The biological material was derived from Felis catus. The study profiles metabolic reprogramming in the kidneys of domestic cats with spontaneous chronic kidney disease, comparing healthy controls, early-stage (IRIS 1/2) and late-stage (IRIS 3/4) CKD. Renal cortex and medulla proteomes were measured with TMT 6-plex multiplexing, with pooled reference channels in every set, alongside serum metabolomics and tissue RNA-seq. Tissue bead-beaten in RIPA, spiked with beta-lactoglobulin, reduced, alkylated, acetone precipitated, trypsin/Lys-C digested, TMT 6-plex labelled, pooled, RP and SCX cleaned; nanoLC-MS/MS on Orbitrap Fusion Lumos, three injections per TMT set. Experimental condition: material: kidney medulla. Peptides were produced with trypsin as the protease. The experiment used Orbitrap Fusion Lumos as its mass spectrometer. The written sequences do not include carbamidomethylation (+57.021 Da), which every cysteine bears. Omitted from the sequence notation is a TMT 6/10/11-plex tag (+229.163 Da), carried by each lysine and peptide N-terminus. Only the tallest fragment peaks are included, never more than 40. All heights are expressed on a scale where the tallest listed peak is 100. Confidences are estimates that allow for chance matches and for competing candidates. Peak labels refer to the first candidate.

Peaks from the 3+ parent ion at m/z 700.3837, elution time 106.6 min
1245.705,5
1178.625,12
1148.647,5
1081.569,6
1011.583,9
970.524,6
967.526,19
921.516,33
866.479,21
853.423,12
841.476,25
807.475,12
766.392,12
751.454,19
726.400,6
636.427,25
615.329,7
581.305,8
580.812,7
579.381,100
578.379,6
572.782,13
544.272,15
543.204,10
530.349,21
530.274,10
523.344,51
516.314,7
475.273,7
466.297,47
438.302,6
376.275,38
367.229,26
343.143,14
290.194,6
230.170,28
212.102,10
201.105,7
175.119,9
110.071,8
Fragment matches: 110.071 = H immonium | 212.102 = int. NP | 230.170 = whole tag | 290.194 = b3++ | 343.143 = int. PMN | 367.229 = b1 | 376.275 = y1 | 438.302 = a2 | 466.297 = b2 | 523.344 = y2 | 543.204 = int. PNTDD | 579.381 = b3 | 580.812 = y8-H2O++ | 581.305 = y8-NH3++ | 636.427 = y3 | 751.454 = y4 | 807.475 = b5 | 853.423 = b13-H2O++ | 866.479 = y5 | 921.516 = b6 | 967.526 = y6 | 1081.569 = y7 | 1178.625 = y8
Suggested sequence: HVIPMNPNTDDLFK (confidence 99%)
Formula: C89[13C]8H153N21[15N]2O26S; Calculated monoisotopic mass: 2098.1287 Da; Error: +0.3 ppm; Backbone bonds with an ion: 12 of 13; Source protein: Plastin-3 (PLS3, A0ABI7VY50); Residues: 145-158; Organism: Felis catus; Measured neutral mass: 2098.129 Da; Order not fixed by the main ion series: P4-M5